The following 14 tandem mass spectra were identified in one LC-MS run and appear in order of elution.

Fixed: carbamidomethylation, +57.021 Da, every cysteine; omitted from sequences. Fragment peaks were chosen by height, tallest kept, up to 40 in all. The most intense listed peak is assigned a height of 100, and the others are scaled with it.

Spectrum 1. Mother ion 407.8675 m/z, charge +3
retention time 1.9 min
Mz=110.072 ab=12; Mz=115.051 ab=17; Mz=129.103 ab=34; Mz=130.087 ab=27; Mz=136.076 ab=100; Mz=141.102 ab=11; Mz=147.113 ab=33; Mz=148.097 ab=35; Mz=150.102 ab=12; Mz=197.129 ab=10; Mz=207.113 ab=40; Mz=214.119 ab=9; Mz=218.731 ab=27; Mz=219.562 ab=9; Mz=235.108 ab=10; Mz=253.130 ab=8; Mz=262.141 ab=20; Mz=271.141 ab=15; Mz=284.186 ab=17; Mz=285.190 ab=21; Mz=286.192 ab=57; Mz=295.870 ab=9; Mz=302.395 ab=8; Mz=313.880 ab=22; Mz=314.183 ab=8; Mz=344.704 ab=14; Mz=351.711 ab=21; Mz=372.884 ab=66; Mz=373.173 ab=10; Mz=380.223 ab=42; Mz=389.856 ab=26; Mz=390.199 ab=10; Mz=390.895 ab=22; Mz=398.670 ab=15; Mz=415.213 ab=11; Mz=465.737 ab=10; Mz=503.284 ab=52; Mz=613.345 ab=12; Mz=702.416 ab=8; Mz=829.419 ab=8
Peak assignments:
y1 147.113
y4 613.345
y6 829.419
y6++ 415.213
y7++ 465.737
b2 235.108
y1-H2O 129.103
y1-NH3 130.087
a2 207.113
Imm-H 110.072
Imm-Y 136.076
Likeliest peptide: YAGTSESHK[GG]K - 0.99

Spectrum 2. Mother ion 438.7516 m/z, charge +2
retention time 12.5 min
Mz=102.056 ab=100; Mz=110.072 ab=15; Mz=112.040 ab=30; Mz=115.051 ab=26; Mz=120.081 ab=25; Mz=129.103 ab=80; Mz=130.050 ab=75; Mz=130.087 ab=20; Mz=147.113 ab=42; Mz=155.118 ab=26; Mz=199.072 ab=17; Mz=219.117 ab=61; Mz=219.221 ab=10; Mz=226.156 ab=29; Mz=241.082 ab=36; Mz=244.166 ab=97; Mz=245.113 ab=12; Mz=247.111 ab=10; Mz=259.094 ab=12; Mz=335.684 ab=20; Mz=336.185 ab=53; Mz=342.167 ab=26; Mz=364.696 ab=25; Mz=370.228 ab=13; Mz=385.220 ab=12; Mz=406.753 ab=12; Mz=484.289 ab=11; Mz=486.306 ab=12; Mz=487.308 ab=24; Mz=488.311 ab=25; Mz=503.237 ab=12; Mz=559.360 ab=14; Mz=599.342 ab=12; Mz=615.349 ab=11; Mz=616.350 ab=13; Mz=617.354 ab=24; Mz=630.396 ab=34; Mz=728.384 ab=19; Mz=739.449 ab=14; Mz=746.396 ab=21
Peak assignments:
y1 147.113
y4 559.360
y5 630.396
b2 247.111
y1-H2O 129.103
y1-NH3 130.087
a2 219.117
p-CH4SO++ 406.753
Likeliest peptide: M[Oxidation]VAAK[GG]VK - 0.99

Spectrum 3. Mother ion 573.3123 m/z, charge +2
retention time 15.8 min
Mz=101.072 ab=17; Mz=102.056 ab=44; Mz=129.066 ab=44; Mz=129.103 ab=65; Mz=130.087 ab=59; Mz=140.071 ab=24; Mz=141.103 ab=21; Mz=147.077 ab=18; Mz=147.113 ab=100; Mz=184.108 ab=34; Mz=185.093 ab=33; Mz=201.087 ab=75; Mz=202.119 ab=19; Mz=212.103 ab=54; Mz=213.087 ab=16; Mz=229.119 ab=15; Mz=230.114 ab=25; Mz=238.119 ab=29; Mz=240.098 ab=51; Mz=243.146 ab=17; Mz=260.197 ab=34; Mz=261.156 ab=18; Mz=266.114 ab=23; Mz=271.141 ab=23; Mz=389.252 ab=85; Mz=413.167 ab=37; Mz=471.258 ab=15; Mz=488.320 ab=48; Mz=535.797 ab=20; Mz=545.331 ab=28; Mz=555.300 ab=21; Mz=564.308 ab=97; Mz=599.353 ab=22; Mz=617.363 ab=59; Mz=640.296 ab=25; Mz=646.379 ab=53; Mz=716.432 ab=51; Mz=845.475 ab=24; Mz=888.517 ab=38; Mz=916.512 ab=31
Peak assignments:
y1 147.113
y2 389.252
y3 488.320
y4 617.363
y5 716.432
y6 845.475
y7 916.512
b2 230.114
y1-H2O 129.103
y1-NH3 130.087
y4-H2O 599.353
b2-H2O 212.103
b2-NH3 213.087
b4-NH3 413.167
b6-H2O 640.296
a1 101.072
a2 202.119
p-H2O++ 564.308
int AE 201.087
int EV 229.119
int EVK[GG] 471.258
Imm-E 102.056
Likeliest peptide: QTAEVEVK[GG]K - 0.99

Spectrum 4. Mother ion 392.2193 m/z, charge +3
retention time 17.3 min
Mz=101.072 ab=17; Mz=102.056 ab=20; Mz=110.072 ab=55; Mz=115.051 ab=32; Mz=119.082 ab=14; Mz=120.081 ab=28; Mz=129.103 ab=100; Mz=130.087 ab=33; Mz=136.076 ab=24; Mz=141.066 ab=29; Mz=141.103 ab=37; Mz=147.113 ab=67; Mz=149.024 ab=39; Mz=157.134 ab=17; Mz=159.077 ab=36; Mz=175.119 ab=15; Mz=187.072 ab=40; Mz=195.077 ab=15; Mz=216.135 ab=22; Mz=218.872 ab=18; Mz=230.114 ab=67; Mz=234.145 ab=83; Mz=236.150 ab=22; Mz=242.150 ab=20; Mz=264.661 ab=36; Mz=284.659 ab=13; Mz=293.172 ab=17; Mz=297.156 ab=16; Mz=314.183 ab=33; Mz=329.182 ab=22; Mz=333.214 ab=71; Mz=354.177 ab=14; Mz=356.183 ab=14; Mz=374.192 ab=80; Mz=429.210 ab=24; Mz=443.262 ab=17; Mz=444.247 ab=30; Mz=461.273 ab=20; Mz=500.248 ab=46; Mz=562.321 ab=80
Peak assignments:
y1 147.113
y2 234.145
y3 333.214
y4 461.273
y5 562.321
b2 187.072
b3 429.210
b4 500.248
y1-H2O 129.103
y1-NH3 130.087
y2-H2O 216.135
y4-H2O 443.262
y4-NH3 444.247
a2 159.077
int TQ 230.114
int K[GG]A 314.183
int TQV 329.182
Imm-Q 101.072
Imm-E 102.056
Likeliest peptide: GEK[GG]AITQVSK - 0.99

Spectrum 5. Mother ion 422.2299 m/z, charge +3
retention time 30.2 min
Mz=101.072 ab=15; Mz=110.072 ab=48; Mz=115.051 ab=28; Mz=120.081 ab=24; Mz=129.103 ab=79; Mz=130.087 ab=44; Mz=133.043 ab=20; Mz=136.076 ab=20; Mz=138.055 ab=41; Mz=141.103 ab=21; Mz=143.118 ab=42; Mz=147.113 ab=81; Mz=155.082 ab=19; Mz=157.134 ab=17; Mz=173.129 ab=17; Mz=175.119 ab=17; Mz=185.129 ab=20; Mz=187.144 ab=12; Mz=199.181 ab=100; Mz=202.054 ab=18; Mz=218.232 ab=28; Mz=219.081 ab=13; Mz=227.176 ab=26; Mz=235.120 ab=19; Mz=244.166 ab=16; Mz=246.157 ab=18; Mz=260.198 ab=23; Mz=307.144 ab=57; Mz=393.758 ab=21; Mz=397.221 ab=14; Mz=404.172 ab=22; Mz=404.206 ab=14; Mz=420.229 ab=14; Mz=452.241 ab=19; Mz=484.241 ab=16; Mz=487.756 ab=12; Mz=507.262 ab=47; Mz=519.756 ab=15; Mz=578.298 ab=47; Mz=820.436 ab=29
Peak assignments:
y1 147.113
y2 307.144
y3 420.229
y4 507.262
y5 578.298
y6 820.436
y7++ 484.241
y8++ 519.756
b2 227.176
y1-H2O 129.103
y1-NH3 130.087
y7-CH4SO++ 452.241
y8-CH4SO++ 487.756
a2 199.181
int LA-CO 157.134
int LA 185.129
int AM[Oxidation] 219.081
Imm-C(cam) 133.043
Likeliest peptide: ILAM[Oxidation]K[GG]ASLCK - 0.99

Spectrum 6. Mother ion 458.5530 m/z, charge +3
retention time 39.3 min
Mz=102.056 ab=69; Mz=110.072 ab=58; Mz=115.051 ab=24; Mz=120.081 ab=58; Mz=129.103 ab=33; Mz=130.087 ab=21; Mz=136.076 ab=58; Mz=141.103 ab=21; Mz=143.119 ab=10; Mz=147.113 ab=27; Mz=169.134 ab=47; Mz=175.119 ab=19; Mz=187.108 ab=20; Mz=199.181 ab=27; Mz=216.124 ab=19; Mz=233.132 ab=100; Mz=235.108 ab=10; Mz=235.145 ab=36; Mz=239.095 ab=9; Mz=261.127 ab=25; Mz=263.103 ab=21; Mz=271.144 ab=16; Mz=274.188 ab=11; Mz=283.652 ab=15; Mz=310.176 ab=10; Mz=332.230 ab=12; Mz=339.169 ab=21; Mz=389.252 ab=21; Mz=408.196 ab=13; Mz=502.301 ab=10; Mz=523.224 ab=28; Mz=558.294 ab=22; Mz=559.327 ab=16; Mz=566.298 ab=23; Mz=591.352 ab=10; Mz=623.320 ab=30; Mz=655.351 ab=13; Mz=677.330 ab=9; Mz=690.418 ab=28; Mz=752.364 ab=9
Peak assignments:
y1 147.113
y2 389.252
y4 623.320
y5 752.364
b2 261.127
b3 408.196
b4 523.224
y1-H2O 129.103
y1-NH3 130.087
b5-CH4SO 558.294
a2 233.132
Imm-E 102.056
Imm-F 120.081
Likeliest peptide: M[Oxidation]IFDVESM[Oxidation]K[GG]K - 0.99

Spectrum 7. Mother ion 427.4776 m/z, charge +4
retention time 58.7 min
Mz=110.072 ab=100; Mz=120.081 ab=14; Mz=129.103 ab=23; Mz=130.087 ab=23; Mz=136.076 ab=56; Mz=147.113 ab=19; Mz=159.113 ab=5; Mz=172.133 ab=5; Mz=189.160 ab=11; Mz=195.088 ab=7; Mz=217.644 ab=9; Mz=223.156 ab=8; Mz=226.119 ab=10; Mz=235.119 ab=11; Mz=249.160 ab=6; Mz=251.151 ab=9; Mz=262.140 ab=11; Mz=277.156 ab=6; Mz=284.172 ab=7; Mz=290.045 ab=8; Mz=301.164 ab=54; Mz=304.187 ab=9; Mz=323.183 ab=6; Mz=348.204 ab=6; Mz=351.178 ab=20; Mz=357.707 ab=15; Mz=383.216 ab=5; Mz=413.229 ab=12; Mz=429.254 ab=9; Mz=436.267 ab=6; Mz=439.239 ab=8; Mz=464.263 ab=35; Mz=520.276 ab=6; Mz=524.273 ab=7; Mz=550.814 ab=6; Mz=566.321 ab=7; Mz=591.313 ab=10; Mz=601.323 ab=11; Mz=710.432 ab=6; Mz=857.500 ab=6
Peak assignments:
y1 147.113
y2 284.172
y5 710.432
y6 857.500
y6++ 429.254
y9++ 550.814
y1-H2O 129.103
y1-NH3 130.087
int IH-CO 223.156
int IH 251.151
Imm-H 110.072
Imm-F 120.081
Imm-Y 136.076
Likeliest peptide: LGEGSYGSVFK[GG]AIHK - 0.90
Probably mixed in: LPHIIGGSDLIAHHAR/4 at m/z 427.49, with b3 348.204, y3 383.216, y4 520.276, y5 591.313

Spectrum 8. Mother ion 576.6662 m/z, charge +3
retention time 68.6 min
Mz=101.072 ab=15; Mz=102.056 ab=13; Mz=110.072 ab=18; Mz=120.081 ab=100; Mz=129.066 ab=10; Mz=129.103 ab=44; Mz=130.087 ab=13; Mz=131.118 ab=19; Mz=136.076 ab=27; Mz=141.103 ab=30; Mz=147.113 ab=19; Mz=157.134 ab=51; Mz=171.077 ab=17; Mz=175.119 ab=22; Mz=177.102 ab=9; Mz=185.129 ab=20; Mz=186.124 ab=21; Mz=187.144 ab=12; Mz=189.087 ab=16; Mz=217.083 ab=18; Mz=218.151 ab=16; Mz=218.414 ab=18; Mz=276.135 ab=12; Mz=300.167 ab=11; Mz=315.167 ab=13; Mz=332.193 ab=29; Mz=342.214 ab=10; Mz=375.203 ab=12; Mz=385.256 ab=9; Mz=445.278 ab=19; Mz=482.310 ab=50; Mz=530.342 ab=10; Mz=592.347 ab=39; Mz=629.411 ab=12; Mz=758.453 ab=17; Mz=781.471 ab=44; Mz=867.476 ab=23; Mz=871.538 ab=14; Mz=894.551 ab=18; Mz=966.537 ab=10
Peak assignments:
y1 175.119
y3 385.256
y4 482.310
y6 781.471
y7 894.551
Imm-Q 101.072
Imm-Y 136.076
Likeliest peptide: LQSGTAYLLGK[GG]PPLR - 0.90

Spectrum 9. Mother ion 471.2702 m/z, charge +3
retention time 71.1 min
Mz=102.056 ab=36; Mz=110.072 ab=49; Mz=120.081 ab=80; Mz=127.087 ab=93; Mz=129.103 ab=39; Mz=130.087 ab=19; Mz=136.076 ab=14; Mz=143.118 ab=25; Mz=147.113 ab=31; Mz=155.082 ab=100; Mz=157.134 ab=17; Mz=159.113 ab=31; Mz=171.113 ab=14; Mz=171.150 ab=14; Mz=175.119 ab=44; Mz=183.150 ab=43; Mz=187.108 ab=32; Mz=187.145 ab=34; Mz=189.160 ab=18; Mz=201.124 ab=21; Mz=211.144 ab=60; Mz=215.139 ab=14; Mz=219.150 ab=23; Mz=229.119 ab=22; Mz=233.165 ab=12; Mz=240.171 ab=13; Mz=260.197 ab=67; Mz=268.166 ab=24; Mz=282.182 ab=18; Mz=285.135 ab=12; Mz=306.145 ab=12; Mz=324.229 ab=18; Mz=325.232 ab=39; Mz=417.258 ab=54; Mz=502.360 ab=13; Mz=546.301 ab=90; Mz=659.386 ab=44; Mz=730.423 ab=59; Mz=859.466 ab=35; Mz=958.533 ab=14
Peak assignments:
y1 175.119
y2 417.258
y3 546.301
y4 659.386
y5 730.423
y6 859.466
y7 958.533
b2 155.082
b3 268.166
a2 127.087
a3 240.171
int SV-CO 159.113
int PL-CO 183.150
int SV 187.108
int LS 201.124
int PL 211.144
int VE 229.119
Imm-E 102.056
Likeliest peptide: GPLSVVEAIEK[GG]R - 0.99

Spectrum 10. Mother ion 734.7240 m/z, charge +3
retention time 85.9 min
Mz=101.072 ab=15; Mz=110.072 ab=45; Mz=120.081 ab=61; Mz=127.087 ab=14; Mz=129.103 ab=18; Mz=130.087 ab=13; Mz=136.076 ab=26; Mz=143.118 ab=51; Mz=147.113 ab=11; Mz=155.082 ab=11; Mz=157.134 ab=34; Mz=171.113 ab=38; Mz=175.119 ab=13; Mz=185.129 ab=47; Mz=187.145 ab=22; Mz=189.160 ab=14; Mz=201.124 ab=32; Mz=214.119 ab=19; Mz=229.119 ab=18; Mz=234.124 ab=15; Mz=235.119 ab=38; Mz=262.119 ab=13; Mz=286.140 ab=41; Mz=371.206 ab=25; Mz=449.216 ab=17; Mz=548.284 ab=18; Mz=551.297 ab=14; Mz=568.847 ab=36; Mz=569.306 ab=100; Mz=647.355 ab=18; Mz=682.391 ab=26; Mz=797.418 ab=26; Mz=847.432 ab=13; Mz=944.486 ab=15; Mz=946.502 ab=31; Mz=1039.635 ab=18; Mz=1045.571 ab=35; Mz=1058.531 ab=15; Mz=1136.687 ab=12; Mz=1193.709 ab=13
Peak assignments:
y1 147.113
y3 371.206
y5 569.306
y6 682.391
y7 797.418
y8 944.486
y9 1058.531
b2 171.113
b3 286.140
b8 847.432
b9 946.502
b10 1045.571
y1-H2O 129.103
y1-NH3 130.087
y5-H2O 551.297
a2 143.118
int LD-CO 201.124
int VN 214.119
int LD 229.119
int NF-CO 234.124
int PH 235.119
int NF 262.119
int PHVD 449.216
int PHVDV 548.284
int PHVDVV 647.355
Imm-H 110.072
Imm-F 120.081
Likeliest peptide: GLDIPHVDVVVNFDIPTHSK - 0.99

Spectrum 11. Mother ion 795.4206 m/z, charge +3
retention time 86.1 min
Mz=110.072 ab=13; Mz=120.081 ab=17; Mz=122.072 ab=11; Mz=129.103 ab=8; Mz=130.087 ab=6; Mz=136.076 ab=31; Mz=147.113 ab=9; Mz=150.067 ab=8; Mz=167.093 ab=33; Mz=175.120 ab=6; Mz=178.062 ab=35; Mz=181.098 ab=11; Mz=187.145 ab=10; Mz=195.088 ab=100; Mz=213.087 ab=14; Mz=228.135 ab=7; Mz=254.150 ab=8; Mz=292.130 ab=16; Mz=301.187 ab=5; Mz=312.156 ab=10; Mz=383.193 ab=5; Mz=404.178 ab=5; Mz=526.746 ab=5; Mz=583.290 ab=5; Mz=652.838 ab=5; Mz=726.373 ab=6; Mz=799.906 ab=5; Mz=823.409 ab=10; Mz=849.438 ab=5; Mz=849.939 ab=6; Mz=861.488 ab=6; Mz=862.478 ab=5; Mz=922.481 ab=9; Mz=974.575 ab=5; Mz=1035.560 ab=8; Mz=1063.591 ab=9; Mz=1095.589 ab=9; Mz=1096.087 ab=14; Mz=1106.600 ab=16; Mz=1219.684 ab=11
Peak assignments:
y1 147.113
y6 823.409
y7 922.481
y8 1035.560
y9 1106.600
y10 1219.684
y19++ 1095.589
b2 195.088
b10++ 526.746
b11++ 583.290
y1-H2O 129.103
y1-NH3 130.087
y19-CH4SO++ 1063.591
b8-H2O++ 404.178
a2 167.093
int PD 213.087
int LN 228.135
int PDV 312.156
int PDVA 383.193
Imm-H 110.072
Imm-Y 136.076
y19++ 13C 1096.087
Likeliest peptide: GHPDVATM[Oxidation]LNILALVYRDQNK - 0.90

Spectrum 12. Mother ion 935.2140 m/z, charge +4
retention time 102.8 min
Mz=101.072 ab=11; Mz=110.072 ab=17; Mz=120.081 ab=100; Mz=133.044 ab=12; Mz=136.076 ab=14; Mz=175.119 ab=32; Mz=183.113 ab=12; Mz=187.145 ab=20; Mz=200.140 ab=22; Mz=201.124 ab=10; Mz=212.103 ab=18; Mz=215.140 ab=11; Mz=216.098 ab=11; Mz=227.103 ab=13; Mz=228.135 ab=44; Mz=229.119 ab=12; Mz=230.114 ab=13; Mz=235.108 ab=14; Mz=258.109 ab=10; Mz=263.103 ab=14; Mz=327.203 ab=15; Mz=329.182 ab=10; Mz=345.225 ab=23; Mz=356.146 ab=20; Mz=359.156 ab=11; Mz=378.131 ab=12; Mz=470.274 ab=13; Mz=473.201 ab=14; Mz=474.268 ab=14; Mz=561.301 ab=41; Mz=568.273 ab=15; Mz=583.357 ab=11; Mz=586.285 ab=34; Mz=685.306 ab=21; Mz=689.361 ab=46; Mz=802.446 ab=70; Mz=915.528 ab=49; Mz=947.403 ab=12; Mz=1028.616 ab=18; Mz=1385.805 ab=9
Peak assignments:
y1 175.119
y3 345.225
y4 474.268
y5 561.301
y6 689.361
y7 802.446
y8 915.528
y9 1028.616
b2 228.135
b3 329.182
b5 586.285
b5-H2O 568.273
a2 200.140
int TL-CO 187.145
int LD-CO 201.124
int TQ-H2O 212.103
int TL 215.140
int NT 216.098
int EP 227.103
int LD 229.119
int TQ 230.114
int DF-CO 235.108
int QE 258.109
int DF 263.103
int NVI 327.203
int EPE 356.146
int TQE 359.156
int DFD 378.131
int INK[GG] 470.274
int NTQE 473.201
int INK[GG]I 583.357
int PEETLD 685.306
Imm-Q 101.072
Imm-F 120.081
Imm-C(cam) 133.044
Likeliest peptide: INTQEPEETLDFDFCSTNVINK[GG]IILQSEGLR - 0.90

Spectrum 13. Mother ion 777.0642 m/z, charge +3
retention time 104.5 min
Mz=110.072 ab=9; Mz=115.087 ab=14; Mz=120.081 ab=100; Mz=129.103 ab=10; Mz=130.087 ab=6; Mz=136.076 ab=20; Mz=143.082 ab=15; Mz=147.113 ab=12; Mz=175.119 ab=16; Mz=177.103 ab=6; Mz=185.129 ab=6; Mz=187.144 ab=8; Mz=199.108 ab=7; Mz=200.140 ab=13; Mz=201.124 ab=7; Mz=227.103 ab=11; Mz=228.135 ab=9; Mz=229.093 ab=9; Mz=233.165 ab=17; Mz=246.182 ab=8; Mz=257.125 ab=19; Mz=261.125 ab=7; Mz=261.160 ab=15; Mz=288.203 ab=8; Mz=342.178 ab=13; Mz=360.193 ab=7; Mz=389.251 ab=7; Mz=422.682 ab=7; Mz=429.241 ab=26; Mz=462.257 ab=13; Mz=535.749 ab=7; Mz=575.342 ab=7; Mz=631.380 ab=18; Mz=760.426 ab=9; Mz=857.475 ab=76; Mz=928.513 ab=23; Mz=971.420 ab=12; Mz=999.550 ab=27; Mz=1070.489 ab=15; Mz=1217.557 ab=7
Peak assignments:
y1 175.119
y2 288.203
y3 389.251
y5 631.380
y6 760.426
y7 857.475
y7++ 429.241
y8 928.513
y9 999.550
b8 971.420
b9 1070.489
b10 1217.557
int AA-CO 115.087
int AA 143.082
int IA 185.129
int PE-CO 199.108
int PE 227.103
int FI-CO 233.165
int PY 261.125
int FI 261.160
int PYV 360.193
Imm-F 120.081
Imm-Y 136.076
Likeliest peptide: TSEFM[Oxidation]PYVVFIAAPELETLR - 0.99

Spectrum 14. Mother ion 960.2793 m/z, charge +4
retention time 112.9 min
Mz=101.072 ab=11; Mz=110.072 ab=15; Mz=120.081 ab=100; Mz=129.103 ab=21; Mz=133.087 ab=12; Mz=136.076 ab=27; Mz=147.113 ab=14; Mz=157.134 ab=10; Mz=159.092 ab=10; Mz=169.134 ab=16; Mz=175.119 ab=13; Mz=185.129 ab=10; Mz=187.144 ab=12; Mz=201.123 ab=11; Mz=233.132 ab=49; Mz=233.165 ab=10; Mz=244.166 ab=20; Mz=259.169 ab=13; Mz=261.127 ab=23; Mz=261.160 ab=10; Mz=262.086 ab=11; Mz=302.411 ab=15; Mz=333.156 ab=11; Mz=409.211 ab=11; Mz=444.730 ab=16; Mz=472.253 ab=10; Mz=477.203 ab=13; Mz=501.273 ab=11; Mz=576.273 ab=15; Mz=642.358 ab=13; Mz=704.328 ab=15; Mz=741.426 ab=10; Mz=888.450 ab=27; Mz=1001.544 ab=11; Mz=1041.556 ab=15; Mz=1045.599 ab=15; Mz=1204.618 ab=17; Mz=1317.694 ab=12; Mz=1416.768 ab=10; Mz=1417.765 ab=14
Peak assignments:
y1 147.113
y2 244.166
y4 472.253
y6 642.358
y7 741.426
y9 1041.556
y10 1204.618
y11 1317.694
y12 1416.768
y28+++ 1045.599
b2 261.127
b4 477.203
b5 576.273
b6 704.328
b8 888.450
b9 1001.544
y1-H2O 129.103
a2 233.132
int LA-CO 157.134
int LA 185.129
int SL 201.123
int IF-CO 233.165
int IF 261.160
int NM[Oxidation] 262.086
int FAN 333.156
Imm-Q 101.072
Imm-H 110.072
Imm-F 120.081
Imm-Y 136.076
y12 13C 1417.765
Likeliest peptide: M[Oxidation]ITDVQLAIFANM[Oxidation]LGVSLFLLVVLYHYVAVNNPK - 0.90

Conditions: The biological source of the sample is Homo sapiens. Sample details: strain: U2OS; material: cells; treatment: MG132 (proteasome inhibitor); dose: 10 µM; time: 4 h; medium: DMEM with 10% fetal bovine serum; extract: diGly (K-ε-GG) antibody enrichment; fraction: pool P2. The proteins were cleaved with trypsin. Note that the data were acquired on Q Exactive with HCD fragmentation.